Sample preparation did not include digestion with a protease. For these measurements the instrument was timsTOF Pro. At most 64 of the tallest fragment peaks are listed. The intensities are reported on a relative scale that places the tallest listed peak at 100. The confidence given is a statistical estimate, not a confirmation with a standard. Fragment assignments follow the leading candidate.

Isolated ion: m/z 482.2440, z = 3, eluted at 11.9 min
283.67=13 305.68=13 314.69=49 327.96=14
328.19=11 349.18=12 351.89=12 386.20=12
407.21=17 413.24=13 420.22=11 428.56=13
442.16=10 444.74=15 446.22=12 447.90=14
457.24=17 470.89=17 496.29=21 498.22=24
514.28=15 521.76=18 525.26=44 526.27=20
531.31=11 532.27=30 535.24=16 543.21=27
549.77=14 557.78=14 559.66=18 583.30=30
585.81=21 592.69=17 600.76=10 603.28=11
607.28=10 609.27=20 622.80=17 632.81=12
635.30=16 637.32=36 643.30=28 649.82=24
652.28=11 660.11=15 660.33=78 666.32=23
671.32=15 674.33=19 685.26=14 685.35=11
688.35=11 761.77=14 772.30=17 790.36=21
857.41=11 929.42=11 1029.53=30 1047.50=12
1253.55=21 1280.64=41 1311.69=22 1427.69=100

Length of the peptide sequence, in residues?
Number of residues: 13.

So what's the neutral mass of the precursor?
Take the m/z, subtract 1.00728, multiply what remains by 3, and you get 1443.710 Da.

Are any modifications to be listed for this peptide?
Negative.

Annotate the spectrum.
532.27	y5
660.33	y6 +Q
674.33	y12^2
457.24	b8^2
521.76	b9^2 +E
585.81	b10^2 +K
649.82	b11^2 +Q
685.35	b12^2 +A
643.30	y6-17
1280.64	b11-18
446.22	SKET internal

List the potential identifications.
  PSKETIEQEKQAG (prob. 0.99)

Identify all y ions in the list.
y5, y6 and y12.

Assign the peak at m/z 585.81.
m/z 585.81 corresponds to b10^2, i.e. the first 10 residues (PSKETIEQEK), charge 2+.